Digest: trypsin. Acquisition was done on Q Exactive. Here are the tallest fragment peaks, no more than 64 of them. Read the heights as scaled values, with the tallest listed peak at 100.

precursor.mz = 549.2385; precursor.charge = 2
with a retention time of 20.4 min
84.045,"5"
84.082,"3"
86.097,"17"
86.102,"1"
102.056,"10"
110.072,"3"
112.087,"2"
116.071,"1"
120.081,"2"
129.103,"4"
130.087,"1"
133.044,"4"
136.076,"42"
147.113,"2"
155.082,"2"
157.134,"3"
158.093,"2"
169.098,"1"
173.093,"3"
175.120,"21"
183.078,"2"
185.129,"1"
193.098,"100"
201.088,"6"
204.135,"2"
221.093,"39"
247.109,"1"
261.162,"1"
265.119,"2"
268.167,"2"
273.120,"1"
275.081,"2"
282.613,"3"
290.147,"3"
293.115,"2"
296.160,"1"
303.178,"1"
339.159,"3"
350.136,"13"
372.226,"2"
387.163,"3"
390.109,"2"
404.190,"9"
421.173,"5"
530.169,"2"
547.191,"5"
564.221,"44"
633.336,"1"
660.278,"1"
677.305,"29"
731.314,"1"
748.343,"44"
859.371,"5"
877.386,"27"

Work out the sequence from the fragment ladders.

The precursor, m/z 549.2385 with charge state 2+, has neutral mass 1096.462 Da.

Beginning at water plus a proton (19.018), read the y ions from the C-terminus:
y1 175.120: +156.102 = R
y2 290.147: +115.027 = D
y3 404.190: +114.043 = N
y4 564.221: +160.031 = C(+57.02)
y5 677.305: +113.084 = L/I
y6 748.343: +71.038 = A
y7 877.386: +129.043 = E
Delta mass, final y ion to intact peptide (MH+): 220.08 = perhaps G + Y (order unknown)

b series, read from the N-terminus, beginning at a proton (1.007):
b2 221.093: +220.086 = perhaps G + Y (order unknown)
b3 350.136: +129.043 = E
b4 421.173: +71.037 = A

That gives <220.086>EALC[Carbamidomethyl]NDR; these steps do not settle the rest. Read L as L or I.

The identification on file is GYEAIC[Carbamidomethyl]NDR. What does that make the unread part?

Gap 220.086 -> GY (220.085)
Total: 1096.461 Da calculated, 1096.462 Da from the precursor.

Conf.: secure, 99%
Peak assignments: imm. E-H2O (84.045), imm. L/I (86.097), imm. E (102.056), imm. R-NH3 (112.087), imm. C(cam) (133.044), imm. Y (136.076), internal AI-CO (157.134), y(1)-NH3 (158.093), internal EA-CO (173.093), y(1) (175.120), internal EA-H2O (183.078), internal AI (185.129), a(2) (193.098), internal EA (201.088), b(2) (221.093), internal YE-CO (265.119), y(2)-NH3 (273.120), internal C[Carbamidomethyl]N (275.081), y(4)++ (282.613), y(2) (290.147), internal YE (293.115), y(5)++ (339.159), b(3) (350.136), y(3)-NH3 (387.163), internal C[Carbamidomethyl]ND (390.109), y(3) (404.190), b(4) (421.173), y(4)-NH3 (547.191), y(4) (564.221), y(5)-NH3 (660.278), y(5) (677.305), y(6)-NH3 (731.314), y(6) (748.343), y(7)-H2O (859.371), y(7) (877.386)